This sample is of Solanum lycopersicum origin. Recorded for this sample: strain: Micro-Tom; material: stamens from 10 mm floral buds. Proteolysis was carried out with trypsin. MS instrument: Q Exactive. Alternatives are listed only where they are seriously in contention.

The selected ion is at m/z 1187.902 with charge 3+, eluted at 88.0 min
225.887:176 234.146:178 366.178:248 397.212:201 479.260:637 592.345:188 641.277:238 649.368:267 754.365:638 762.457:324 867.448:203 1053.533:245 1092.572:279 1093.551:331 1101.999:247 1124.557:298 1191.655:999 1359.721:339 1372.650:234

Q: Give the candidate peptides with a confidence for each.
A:
1. IHDLIGINTDVPAPDM[+15.9949]GTNAQTM[+15.9949]AWILDEYSK 99%

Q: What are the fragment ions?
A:
mz,ion
234.146,y2
366.178,b3
397.212,y3
479.260,b4
592.345,b5
641.277,y5
649.368,b6
754.365,y6
762.457,b7
867.448,y7
1053.533,y8
1092.572,b10
1101.999,y19++
1124.557,y9
1191.655,b11
1359.721,b13
1372.650,y11

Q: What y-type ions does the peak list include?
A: y2, y3, y5, y6, y7, y8, y9, y11 and y19.

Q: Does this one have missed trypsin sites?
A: It has none.

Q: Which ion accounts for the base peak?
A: Identity of m/z 1191.655: b11 - the first 11 residues (IHDLIGINTDV), charge 1+.

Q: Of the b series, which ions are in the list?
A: b3, b4, b5, b6, b7, b10, b11 and b13.